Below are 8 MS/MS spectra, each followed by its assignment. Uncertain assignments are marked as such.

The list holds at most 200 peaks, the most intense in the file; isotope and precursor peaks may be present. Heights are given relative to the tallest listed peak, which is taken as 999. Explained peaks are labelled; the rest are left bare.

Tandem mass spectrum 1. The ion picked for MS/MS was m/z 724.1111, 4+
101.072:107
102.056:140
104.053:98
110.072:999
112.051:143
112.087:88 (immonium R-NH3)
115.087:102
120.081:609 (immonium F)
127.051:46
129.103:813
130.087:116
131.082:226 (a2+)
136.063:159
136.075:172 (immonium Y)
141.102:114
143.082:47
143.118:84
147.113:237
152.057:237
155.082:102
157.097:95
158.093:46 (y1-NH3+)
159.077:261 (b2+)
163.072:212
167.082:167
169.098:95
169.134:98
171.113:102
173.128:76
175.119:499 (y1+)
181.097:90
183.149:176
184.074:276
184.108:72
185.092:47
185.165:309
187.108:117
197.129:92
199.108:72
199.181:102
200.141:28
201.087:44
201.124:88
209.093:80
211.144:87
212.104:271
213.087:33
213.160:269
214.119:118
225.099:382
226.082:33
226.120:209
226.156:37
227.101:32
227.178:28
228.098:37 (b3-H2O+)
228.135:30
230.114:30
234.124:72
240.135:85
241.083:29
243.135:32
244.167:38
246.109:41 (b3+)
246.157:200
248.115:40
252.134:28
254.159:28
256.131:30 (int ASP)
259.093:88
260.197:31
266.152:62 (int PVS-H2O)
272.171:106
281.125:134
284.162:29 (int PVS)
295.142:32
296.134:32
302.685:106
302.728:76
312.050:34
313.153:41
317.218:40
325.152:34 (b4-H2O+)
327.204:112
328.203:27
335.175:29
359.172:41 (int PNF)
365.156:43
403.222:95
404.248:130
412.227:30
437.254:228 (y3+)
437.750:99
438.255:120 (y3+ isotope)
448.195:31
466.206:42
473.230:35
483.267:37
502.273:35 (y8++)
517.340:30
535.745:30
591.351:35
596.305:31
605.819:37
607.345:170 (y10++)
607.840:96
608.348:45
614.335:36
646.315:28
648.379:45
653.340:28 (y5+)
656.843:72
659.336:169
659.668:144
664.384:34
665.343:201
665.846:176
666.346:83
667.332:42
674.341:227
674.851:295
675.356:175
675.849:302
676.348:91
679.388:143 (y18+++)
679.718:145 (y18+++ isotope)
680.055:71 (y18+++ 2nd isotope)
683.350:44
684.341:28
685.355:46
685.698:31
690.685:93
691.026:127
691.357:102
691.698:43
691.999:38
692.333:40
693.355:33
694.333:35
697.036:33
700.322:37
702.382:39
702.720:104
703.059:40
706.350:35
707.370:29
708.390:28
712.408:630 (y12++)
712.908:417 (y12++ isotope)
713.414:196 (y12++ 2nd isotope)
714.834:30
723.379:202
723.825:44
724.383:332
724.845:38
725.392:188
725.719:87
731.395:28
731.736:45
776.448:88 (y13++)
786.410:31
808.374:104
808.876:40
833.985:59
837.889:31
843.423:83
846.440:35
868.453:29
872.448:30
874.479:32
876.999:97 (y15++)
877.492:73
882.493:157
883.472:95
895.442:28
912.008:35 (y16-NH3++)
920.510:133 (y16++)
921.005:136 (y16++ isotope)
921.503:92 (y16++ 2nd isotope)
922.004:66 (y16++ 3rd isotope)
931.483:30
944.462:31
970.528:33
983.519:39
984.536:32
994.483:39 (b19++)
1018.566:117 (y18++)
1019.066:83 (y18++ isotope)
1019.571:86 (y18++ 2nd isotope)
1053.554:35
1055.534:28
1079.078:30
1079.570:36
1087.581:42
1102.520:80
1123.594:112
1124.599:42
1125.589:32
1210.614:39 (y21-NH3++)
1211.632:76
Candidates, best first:
1) SASPNFSS[Phospho]PVSSNKPLPLPRPTDVYR | possible
2) SASPNFS[Phospho]SPVSSNKPLPLPRPTDVYR | unlikely
3) SAS[Phospho]PNFSSPVSSNKPLPLPRPTDVYR | unlikely
The doubt is over which residue is modified.

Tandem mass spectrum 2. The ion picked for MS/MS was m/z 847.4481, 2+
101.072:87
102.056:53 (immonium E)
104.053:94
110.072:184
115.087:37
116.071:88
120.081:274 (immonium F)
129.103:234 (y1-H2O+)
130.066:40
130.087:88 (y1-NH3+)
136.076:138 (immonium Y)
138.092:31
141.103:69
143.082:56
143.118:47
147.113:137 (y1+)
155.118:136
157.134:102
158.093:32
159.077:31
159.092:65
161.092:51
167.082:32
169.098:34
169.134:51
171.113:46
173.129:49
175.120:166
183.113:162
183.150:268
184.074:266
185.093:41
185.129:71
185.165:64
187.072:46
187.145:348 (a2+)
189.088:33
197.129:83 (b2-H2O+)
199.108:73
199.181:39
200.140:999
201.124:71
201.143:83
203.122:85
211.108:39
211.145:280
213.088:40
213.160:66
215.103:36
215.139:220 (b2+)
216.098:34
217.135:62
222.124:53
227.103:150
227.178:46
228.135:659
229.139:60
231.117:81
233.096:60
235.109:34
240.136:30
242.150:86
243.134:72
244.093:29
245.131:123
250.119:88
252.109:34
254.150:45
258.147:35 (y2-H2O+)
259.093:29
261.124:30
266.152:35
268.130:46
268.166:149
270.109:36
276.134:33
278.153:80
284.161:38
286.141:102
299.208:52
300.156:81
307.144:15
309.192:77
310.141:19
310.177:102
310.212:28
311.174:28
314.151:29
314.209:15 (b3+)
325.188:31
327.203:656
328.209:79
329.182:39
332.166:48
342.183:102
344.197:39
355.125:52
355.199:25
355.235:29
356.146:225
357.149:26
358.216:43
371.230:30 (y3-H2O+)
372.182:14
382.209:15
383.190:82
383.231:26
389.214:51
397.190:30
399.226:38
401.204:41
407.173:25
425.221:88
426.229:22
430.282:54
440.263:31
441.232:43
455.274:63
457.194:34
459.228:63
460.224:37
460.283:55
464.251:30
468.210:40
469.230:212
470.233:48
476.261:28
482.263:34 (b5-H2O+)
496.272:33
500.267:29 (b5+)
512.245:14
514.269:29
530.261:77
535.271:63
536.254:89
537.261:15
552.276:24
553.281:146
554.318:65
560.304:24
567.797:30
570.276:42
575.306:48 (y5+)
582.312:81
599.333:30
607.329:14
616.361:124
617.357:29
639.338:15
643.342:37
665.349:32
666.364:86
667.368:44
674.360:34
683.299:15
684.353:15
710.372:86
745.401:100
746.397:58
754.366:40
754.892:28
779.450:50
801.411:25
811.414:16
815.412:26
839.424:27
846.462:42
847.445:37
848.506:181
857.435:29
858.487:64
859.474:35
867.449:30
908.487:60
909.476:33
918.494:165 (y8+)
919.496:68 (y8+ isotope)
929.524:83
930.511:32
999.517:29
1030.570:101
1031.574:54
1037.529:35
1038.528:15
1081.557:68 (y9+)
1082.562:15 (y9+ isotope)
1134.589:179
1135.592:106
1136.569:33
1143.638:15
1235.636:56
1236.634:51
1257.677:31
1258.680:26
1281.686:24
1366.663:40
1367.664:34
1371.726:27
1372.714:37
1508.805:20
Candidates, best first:
1) TLVDALYPFVDALEK | probable
Formula: C80H124N16O24
Share of listed intensity explained: 14%
Order not shown by the fragments: T1-L2, D4-A5, P8-V10, D11-E14
Likely interfering peptide: NLVMTPEELLQFMK (2+, m/z 846.94): b2+ 228.135, y2+ 278.153, b3+ 327.203, y3+ 425.221, y4+ 553.281, y5+ 666.364, y6+ 779.450, y7+ 908.487, y8+ 1037.529, y9+ 1134.589, y10+ 1235.636

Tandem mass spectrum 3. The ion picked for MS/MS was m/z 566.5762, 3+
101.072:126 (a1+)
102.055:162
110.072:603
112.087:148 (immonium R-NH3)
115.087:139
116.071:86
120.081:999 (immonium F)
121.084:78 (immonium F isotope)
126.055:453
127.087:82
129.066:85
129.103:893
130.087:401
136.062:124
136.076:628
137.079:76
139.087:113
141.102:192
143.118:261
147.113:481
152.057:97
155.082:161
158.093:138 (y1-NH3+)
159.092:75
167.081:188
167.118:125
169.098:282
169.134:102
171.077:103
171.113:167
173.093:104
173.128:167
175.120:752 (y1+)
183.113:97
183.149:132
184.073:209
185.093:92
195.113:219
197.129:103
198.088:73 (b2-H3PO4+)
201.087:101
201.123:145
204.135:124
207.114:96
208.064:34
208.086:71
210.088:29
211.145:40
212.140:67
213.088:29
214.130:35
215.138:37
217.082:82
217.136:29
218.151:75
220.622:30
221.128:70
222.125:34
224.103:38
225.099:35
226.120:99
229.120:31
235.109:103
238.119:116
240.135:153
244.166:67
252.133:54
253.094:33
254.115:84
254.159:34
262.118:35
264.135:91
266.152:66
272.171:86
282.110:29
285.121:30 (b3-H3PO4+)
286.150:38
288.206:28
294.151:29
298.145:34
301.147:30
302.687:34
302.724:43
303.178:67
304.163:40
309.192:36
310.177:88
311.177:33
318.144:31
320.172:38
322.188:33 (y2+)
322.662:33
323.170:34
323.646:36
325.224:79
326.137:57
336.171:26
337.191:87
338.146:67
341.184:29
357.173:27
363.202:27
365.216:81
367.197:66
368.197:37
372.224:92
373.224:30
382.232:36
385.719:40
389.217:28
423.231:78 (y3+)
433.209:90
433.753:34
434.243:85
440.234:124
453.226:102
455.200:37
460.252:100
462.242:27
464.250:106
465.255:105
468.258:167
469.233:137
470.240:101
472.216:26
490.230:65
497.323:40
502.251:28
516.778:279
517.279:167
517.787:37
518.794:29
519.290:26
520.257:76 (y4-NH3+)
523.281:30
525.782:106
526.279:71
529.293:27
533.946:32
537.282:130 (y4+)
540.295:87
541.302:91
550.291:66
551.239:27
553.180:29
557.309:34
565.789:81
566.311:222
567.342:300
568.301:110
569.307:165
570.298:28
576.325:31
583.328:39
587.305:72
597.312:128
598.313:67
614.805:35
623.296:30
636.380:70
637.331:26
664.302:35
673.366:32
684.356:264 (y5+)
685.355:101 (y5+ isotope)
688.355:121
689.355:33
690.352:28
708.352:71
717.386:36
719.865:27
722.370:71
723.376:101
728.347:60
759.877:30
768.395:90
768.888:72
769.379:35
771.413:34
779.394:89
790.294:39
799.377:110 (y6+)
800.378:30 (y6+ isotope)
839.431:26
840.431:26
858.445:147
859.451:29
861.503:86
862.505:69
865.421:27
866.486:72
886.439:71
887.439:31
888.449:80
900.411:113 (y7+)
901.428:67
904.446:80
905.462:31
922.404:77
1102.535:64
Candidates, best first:
1) QS[Phospho]SNTSLTDFNTFR | possible
2) QSSNTS[Phospho]LTDFNTFR | unlikely
3) QSS[Phospho]NTSLTDFNTFR | unlikely
4) QSSNT[Phospho]SLTDFNTFR | unlikely
The doubt is over which residue is modified.

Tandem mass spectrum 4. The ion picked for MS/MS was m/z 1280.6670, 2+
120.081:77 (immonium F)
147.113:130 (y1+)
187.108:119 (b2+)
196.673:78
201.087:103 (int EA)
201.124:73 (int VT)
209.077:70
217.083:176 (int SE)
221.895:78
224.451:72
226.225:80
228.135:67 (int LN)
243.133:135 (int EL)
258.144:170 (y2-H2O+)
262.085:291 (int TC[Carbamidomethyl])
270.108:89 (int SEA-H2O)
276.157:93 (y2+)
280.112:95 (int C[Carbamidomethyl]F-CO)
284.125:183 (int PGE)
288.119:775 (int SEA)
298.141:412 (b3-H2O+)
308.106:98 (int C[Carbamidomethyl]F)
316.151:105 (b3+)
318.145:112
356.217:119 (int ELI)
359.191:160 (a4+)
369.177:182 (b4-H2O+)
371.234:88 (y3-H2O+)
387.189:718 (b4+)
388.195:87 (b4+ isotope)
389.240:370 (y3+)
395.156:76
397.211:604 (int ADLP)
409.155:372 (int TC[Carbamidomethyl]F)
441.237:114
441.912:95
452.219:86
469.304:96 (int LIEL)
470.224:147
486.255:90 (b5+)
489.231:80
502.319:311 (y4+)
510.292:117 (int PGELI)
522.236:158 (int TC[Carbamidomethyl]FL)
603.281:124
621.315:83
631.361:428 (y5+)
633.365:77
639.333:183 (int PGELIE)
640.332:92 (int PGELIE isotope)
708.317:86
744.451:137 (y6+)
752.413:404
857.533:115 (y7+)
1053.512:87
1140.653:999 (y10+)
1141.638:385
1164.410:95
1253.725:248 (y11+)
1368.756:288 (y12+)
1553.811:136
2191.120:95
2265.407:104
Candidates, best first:
1) VSEAVTC[Carbamidomethyl]FLNADLPGELIELLEK | confident
Formula: C114H186N26O38S
Share of listed intensity explained: 77%
Order not shown by the fragments: V1-S2, T6-A11, P14-E16

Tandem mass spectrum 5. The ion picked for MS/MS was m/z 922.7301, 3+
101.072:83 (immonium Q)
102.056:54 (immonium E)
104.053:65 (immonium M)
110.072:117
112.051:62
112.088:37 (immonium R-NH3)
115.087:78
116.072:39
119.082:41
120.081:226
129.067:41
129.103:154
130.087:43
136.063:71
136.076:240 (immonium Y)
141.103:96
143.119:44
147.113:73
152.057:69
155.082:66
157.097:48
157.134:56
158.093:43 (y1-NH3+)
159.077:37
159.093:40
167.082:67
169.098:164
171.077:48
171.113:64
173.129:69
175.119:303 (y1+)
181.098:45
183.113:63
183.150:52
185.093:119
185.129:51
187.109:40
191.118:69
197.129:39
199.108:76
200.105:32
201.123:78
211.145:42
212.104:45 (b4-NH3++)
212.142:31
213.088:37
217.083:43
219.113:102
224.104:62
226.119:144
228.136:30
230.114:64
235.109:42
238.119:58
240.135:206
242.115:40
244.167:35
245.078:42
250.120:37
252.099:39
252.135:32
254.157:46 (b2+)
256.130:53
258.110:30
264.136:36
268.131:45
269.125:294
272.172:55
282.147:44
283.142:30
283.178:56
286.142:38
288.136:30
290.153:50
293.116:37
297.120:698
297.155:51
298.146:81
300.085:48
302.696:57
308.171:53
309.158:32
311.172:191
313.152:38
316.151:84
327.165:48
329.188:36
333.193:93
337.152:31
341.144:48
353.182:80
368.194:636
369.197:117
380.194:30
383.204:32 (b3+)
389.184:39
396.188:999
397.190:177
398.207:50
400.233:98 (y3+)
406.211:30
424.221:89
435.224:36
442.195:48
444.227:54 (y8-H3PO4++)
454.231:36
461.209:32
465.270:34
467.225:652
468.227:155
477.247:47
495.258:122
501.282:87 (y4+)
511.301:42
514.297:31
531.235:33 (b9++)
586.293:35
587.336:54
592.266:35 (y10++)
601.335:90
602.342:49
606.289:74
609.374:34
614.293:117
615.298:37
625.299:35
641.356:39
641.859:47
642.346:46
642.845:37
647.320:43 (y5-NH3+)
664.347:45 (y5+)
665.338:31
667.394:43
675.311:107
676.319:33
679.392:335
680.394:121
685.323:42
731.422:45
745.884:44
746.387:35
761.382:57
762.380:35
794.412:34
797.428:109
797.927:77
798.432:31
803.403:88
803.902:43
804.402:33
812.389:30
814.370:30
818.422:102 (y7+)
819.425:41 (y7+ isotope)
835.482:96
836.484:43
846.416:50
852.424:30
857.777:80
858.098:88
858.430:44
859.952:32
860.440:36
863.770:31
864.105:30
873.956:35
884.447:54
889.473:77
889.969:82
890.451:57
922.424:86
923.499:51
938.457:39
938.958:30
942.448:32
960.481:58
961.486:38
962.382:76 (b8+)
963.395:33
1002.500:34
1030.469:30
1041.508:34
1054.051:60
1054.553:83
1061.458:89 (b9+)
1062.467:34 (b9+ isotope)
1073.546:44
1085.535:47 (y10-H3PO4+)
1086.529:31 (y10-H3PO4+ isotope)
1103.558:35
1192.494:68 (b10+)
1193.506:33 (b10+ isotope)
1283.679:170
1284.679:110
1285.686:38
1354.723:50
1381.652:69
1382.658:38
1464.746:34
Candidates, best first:
1) RPEGYDDEVMVYEPTS[Phospho]PGYTPQR | likely
2) RPEGYDDEVMVY[Phospho]EPTSPGYTPQR | unlikely
3) RPEGYDDEVMVYEPT[Phospho]SPGYTPQR | unlikely
The doubt is over which residue is modified.

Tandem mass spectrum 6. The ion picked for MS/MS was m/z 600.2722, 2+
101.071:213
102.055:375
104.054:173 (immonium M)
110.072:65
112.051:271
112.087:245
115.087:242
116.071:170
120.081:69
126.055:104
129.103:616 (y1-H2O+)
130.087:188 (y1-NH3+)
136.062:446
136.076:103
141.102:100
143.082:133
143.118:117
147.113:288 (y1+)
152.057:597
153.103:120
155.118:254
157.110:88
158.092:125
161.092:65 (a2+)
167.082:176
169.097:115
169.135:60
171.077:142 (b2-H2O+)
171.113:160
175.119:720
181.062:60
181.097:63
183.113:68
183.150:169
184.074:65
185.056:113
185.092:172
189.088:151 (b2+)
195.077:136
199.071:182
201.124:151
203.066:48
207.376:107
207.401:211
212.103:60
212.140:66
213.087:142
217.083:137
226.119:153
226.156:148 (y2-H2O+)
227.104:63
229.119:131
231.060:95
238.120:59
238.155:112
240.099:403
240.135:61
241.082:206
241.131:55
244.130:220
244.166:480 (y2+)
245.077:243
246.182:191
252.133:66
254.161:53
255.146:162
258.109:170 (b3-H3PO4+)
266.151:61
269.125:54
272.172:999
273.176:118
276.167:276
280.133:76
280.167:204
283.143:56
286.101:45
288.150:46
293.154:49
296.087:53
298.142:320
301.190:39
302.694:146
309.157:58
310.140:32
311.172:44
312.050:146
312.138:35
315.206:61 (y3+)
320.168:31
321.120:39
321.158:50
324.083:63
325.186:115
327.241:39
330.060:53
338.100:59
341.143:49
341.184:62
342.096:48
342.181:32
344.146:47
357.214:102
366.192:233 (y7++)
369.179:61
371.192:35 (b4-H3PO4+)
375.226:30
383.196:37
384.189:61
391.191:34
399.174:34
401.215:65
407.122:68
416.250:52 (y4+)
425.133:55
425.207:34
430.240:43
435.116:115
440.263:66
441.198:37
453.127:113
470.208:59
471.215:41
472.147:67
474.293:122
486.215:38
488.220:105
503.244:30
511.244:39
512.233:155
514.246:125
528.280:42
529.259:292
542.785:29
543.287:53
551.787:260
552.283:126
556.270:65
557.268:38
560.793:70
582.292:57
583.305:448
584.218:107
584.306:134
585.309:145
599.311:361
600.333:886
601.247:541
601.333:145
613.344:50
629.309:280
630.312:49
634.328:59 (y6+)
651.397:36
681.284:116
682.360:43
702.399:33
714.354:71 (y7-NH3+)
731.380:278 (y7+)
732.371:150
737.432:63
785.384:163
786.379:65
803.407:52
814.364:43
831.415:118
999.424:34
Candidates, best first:
1) STS[Phospho]LPSMTAPK | possible
2) S[Phospho]TSLPSMTAPK | unlikely
3) ST[Phospho]SLPSMTAPK | unlikely
The doubt is over which residue is modified.

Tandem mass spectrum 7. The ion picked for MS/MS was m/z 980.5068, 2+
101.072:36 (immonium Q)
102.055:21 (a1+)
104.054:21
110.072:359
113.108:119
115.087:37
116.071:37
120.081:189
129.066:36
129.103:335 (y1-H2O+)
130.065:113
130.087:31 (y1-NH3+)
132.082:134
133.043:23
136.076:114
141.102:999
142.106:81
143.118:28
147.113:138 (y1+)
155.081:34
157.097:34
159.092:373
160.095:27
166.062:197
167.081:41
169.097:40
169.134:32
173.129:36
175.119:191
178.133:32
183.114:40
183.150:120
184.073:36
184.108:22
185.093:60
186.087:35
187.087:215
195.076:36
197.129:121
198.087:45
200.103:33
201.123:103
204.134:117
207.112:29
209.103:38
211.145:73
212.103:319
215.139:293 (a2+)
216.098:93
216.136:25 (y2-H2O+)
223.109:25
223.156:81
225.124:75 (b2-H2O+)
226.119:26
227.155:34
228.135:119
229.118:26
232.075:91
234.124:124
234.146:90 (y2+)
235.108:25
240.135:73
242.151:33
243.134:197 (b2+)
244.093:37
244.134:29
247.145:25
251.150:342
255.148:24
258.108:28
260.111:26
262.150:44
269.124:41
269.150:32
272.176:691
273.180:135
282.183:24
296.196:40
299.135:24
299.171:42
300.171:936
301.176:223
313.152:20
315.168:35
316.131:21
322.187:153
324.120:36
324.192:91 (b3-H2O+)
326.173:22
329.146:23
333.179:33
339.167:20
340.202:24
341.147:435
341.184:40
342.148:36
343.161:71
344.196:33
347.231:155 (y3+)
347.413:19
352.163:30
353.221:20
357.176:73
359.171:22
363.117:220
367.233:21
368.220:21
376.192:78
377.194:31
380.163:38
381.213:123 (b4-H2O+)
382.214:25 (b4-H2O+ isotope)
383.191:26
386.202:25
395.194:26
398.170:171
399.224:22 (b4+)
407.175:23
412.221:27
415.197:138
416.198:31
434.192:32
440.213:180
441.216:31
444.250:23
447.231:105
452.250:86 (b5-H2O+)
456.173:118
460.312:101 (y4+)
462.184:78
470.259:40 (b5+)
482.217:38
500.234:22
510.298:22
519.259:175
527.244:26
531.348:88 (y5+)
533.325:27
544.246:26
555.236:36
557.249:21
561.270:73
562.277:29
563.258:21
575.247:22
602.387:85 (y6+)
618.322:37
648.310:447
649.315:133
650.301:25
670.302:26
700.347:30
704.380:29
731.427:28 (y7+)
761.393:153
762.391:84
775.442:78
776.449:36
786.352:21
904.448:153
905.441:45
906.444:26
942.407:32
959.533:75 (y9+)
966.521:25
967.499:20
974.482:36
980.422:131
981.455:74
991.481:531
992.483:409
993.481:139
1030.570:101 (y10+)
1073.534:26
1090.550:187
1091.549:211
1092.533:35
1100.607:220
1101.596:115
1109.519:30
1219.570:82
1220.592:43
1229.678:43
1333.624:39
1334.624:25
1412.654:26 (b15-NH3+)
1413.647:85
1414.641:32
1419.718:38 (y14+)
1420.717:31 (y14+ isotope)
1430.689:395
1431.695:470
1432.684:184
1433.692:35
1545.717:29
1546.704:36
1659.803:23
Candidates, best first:
1) EIVGAASSSQADLEAAILSK | probable
Formula: C83H142N22O32
Share of listed intensity explained: 13%
Order not shown by the fragments: E1-I2, V3-G4, S7-Q10, D12-L13

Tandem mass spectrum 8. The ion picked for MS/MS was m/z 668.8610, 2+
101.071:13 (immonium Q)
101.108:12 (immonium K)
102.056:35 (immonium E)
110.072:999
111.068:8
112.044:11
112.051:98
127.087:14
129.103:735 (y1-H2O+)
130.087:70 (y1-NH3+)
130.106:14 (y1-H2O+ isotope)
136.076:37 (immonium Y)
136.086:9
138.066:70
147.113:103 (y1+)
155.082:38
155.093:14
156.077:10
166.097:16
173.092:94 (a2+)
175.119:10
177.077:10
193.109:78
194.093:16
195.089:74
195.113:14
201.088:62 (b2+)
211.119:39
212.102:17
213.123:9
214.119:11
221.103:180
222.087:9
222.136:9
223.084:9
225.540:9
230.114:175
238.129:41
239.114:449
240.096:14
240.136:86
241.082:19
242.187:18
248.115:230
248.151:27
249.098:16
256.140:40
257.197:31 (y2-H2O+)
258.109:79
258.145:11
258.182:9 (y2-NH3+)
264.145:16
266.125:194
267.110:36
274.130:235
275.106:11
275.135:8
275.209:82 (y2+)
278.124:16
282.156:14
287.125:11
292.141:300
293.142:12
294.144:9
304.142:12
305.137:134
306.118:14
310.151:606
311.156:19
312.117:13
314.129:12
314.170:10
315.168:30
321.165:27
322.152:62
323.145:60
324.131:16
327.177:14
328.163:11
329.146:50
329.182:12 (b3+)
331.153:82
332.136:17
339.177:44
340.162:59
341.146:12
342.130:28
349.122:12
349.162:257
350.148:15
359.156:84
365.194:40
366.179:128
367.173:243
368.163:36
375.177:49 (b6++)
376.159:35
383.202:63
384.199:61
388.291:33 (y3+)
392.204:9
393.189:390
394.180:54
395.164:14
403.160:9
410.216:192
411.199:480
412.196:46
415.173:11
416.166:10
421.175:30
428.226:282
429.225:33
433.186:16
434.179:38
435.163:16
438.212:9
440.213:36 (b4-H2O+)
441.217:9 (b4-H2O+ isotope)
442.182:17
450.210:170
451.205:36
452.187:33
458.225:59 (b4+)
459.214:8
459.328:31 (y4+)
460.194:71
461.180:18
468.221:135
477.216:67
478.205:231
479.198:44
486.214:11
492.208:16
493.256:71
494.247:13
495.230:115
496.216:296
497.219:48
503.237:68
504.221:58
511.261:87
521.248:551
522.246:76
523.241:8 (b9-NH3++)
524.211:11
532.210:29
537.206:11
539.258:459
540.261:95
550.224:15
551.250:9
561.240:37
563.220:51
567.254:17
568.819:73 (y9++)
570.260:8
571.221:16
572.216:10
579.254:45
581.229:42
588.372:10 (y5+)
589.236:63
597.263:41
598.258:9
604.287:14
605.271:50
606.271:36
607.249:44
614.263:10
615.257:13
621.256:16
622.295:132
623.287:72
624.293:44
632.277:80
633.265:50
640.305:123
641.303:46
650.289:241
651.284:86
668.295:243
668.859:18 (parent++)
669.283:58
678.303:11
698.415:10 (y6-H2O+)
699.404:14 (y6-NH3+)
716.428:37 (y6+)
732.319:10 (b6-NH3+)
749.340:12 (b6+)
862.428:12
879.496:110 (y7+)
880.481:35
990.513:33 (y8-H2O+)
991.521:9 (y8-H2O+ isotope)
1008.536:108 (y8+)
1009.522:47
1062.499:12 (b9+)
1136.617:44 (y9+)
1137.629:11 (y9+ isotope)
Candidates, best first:
1) AEKEYQEALKK | probable
Formula: C59H97N15O20
Share of listed intensity explained: 14%
Order not shown by the fragments: A1-E2

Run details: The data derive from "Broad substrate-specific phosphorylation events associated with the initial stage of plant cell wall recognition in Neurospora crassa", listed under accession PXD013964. The sample was prepared from Neurospora crassa. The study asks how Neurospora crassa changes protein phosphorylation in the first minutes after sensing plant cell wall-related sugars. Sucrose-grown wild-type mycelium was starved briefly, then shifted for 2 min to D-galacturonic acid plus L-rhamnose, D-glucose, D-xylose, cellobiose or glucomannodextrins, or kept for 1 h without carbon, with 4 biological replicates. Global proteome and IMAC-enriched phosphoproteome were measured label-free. Enzyme used for proteolysis: trypsin. The measurements were made on Q Exactive.